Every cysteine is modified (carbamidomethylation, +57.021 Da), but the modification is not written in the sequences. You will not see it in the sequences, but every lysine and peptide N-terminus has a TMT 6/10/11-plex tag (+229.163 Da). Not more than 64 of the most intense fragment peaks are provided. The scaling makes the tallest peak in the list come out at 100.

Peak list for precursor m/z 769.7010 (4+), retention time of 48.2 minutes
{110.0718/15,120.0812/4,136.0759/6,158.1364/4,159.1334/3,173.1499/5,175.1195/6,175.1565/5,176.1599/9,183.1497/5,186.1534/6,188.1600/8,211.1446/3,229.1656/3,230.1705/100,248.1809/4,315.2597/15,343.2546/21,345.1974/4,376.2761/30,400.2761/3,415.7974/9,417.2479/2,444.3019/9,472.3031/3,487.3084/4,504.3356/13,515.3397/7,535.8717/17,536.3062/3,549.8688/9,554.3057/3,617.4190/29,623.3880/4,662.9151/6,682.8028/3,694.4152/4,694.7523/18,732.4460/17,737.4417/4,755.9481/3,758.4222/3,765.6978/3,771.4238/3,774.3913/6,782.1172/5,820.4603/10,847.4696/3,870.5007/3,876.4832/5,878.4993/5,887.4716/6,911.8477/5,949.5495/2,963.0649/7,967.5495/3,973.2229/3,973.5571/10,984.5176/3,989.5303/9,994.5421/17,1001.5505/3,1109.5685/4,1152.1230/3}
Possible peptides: {"LTAP[+15.9949]KIPEGEKVDFDDIQK": "medium, 70%"}
Neutral mass: 3074.775 Da
Fragment assignments:
- 376.2761: y1 +K
- 504.3356: y2 +Q
- 617.4190: y3 +I
- 732.4460: y4 +D
- 847.4696: y5 +D
- 994.5421: y6 +F
- 1109.5685: y7 +D
- 876.4832: y11^2
- 989.5303: y13^2 +PE
- 911.8477: y18^3
- 343.2546: b1 +L
- 444.3019: b2 +T
- 515.3397: b3 +A
- 549.8688: b6^2 +P[+15.9949]KI
- 662.9151: b8^2 +PE
- 755.9481: b10^2 +GE
- 623.3880: b11^3 +K
- 694.7523: b13^3 +VD
- 782.1172: b15^3 +FD
- 820.4603: b16^3 +D
- 487.3084: y2-NH3
- 315.2597: a1
- 183.1497: internal-IP-CO
- 211.1446: internal-IP
- 120.0812: imm F
- 230.1705: whole tag

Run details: The sample derives from Mus musculus. Recorded for this sample: strain: C57BL/6 background; material: tibialis anterior muscle; health: mixed: healthy and Duchenne muscular dystrophy models; time: 16 weeks of age; multiplexed genotypes: wild type, mdx, mdx52 (3 mice each); fraction: IEF fraction 55. Digestion enzyme: trypsin. Instrument: Q Exactive (fragmentation by HCD).